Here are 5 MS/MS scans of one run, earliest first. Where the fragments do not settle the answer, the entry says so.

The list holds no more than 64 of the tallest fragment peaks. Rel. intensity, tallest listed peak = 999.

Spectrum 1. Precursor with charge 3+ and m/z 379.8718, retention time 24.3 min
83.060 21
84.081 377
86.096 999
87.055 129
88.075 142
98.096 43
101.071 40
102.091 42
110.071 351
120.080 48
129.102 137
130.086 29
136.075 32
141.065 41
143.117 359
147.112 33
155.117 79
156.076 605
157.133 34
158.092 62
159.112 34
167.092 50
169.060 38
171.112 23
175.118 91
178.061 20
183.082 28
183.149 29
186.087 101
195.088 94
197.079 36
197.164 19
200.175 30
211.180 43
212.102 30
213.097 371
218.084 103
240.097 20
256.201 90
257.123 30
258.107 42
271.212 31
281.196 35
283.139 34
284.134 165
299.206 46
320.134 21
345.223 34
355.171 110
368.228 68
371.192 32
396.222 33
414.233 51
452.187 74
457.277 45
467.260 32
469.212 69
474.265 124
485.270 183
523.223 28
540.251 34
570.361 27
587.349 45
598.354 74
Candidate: KVADALANAAGH
Estimated confidence: 99%
Bonds covered: 9 of 11
Identified fragments: 84.081 [immonium K-NH3], 86.096 [immonium L/I], 87.055 [immonium N], 110.071 [immonium H], 143.117 [internal-VA-CO], 156.076 [y1], 158.092 [internal-AN-CO], 171.112 [internal-VA], 186.087 [internal-AN], 195.088 [y2-H2O], 200.175 [a2], 213.097 [y2], 257.123 [internal-ANA], 258.107 [internal-ADA], 271.212 [a3], 281.196 [b3-H2O], 284.134 [y3], 299.206 [b3], 355.171 [y4], 371.192 [internal-ADAL], 396.222 [b4-H2O], 414.233 [b4], 452.187 [y5-NH3], 457.277 [a5], 467.260 [b5-H2O], 469.212 [y5], 485.270 [b5], 523.223 [y6-NH3], 540.251 [y6], 570.361 [a6], 598.354 [b6]

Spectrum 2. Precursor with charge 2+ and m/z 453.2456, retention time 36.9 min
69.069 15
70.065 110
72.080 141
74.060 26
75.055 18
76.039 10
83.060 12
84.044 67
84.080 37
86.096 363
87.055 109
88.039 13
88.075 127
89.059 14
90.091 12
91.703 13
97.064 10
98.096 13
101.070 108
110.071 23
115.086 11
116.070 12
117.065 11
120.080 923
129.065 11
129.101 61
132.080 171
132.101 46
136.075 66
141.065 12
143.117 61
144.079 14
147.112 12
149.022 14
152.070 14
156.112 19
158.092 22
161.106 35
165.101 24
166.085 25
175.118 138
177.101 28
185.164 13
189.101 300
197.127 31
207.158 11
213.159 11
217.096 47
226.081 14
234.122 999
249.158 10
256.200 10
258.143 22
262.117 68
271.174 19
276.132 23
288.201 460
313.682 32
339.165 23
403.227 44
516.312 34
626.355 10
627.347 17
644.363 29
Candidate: [+57.0215]-GFQLDIR
Estimated confidence: 70%
Identified fragments: 84.044 [immonium Q-NH3], 86.096 [immonium L/I], 87.055 [a1], 88.039 [immonium D], 101.070 [immonium Q], 120.080 [immonium F], 158.092 [y1-NH3], 175.118 [y1], 234.122 [a2], 262.117 [b2], 271.174 [y2-NH3], 276.132 [internal-FQ], 288.201 [y2], 313.682 [y5-H2O^2], 403.227 [y3], 516.312 [y4], 626.355 [y5-H2O], 627.347 [y5-NH3], 644.363 [y5]

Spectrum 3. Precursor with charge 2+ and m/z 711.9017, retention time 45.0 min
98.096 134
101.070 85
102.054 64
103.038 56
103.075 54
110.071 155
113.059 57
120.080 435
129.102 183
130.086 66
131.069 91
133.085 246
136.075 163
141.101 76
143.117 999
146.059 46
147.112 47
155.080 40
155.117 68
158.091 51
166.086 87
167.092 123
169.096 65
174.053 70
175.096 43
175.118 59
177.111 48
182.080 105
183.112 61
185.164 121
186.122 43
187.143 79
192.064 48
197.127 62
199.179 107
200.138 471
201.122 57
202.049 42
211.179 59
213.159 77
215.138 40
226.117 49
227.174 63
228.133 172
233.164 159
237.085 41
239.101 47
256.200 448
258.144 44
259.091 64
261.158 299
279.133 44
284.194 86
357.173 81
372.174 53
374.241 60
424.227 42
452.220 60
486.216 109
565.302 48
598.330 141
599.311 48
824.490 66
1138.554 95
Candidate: [+57.0215]-GLEELLIGGSHLK
Estimated confidence: 60%
Identified fragments: 102.054 [immonium E], 110.071 [immonium H], 129.102 [y1-H2O], 130.086 [y1-NH3], 147.112 [y1], 200.138 [a2], 228.133 [b2], 357.173 [b3], 486.216 [b4], 598.330 [y6], 599.311 [b5], 824.490 [y8]

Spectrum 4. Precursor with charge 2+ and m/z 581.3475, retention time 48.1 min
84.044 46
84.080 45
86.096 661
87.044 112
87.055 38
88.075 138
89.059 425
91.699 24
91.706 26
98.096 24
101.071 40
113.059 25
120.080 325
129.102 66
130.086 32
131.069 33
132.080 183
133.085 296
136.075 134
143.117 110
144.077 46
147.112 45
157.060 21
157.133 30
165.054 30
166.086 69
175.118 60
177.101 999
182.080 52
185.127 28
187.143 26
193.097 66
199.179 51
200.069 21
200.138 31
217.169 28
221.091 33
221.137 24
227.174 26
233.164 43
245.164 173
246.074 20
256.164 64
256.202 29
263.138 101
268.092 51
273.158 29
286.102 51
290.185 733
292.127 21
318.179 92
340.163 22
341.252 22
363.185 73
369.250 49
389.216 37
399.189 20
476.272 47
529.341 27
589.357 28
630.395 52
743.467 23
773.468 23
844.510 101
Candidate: [+57.0215]-FIAAIILSEK
Estimated confidence: 65%
Identified fragments: 84.044 [immonium E-H2O], 84.080 [immonium K-NH3], 86.096 [immonium L/I], 120.080 [immonium F], 129.102 [y1-H2O], 130.086 [y1-NH3], 147.112 [y1], 157.133 [internal-IA-CO], 177.101 [a1], 185.127 [internal-IA], 199.179 [internal-II-CO], 227.174 [internal-II], 256.164 [internal-IAA], 290.185 [a2], 318.179 [b2], 363.185 [y3], 369.250 [internal-IAAI], 389.216 [b3], 476.272 [y4], 589.357 [y5], 773.468 [y7], 844.510 [y8]

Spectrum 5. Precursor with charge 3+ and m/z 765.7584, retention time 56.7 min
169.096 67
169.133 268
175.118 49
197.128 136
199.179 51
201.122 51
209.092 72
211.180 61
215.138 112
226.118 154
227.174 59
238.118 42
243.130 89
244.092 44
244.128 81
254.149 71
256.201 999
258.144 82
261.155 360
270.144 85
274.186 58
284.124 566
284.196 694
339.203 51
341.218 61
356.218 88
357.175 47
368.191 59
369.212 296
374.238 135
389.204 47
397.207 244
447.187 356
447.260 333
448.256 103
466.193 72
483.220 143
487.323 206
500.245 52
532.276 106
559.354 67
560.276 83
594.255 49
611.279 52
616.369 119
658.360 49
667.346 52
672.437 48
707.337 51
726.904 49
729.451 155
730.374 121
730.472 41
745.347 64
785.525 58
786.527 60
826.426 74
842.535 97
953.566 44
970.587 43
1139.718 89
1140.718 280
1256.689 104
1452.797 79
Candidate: [+57.0215]-LLYPADIPVGNDQLLELLNK
Estimated confidence: 70%
Identified fragments: 169.096 [internal-PA], 169.133 [internal-PV-CO], 197.128 [internal-PV], 199.179 [internal-LL-CO], 227.174 [internal-LL], 244.092 [internal-DQ], 244.128 [y2-NH3], 254.149 [internal-PVG], 256.201 [a2], 261.155 [y2], 284.124 [internal-PAD], 284.196 [b2], 341.218 [internal-LLN], 356.218 [y6-H2O^2], 357.175 [internal-DQL], 368.191 [internal-PVGN], 374.238 [y3], 397.207 [internal-PADI], 447.187 [internal-YPAD], 447.260 [b3], 483.220 [internal-PVGND], 487.323 [y4], 611.279 [internal-PVGNDQ], 616.369 [y5], 726.904 [y13^2], 729.451 [y6], 730.374 [b6], 842.535 [y7], 953.566 [y8-NH3], 970.587 [y8], 1256.689 [y11], 1452.797 [y13]

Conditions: Proteolysis was carried out with trypsin. Note that fragmentation was by HCD.